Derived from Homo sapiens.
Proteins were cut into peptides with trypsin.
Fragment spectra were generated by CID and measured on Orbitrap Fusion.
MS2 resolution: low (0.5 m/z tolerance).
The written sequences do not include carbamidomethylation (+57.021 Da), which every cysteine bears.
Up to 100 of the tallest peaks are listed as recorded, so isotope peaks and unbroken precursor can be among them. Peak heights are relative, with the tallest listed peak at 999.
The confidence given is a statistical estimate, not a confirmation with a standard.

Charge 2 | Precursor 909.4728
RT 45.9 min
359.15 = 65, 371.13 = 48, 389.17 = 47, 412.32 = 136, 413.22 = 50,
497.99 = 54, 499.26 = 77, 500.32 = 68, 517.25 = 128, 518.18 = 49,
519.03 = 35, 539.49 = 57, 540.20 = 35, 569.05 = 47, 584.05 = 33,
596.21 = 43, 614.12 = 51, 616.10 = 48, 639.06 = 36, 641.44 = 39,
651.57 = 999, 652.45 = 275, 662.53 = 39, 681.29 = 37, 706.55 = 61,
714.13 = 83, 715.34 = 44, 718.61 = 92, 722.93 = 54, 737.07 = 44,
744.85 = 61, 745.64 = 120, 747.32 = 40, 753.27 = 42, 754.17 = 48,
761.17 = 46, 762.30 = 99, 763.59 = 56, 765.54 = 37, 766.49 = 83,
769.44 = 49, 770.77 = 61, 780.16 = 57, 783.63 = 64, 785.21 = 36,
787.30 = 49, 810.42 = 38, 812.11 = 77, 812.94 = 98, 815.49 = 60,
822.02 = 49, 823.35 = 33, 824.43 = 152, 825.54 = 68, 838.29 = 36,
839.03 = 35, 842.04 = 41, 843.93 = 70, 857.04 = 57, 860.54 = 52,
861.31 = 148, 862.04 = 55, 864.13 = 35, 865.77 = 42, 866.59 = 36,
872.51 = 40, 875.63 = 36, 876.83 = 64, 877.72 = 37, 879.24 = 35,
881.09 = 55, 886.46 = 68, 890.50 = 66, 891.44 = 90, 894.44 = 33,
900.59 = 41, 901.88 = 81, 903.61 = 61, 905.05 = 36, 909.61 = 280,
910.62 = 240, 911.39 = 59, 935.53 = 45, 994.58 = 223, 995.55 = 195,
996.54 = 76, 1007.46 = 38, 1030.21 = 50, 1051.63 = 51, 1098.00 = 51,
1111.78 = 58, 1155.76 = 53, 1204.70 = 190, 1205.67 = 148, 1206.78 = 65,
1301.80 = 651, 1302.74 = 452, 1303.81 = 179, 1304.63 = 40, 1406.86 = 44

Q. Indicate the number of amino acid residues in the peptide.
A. Its length is 17 residues.

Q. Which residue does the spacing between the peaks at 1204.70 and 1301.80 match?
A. Delta = 97.10; match: proline (P) (residue mass 97.05).

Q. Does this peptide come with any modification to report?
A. No modification to report.

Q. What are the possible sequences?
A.
1) GTTEQPPLPQQTQPPAK (0.99)

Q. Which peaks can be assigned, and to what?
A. 371.13 (b4-H2O); 389.17 (b4); 412.32 (y4); 413.22 (y4 isotope); 499.26 (b5-H2O); 517.25 (b5); 518.18 (b5 isotope); 596.21 (b6-H2O); 641.44 (y6); 651.57 (y12++); 769.44 (y7); 824.43 (b8); 825.54 (b8 isotope); 994.58 (y9); 1204.70 (y11); 1205.67 (y11 isotope); 1301.80 (y12); 1302.74 (y12 isotope); 1406.86 (b13)

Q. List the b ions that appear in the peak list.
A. b4, b5, b8 and b13.

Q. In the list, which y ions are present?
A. y4, y6, y7, y9, y11 and y12.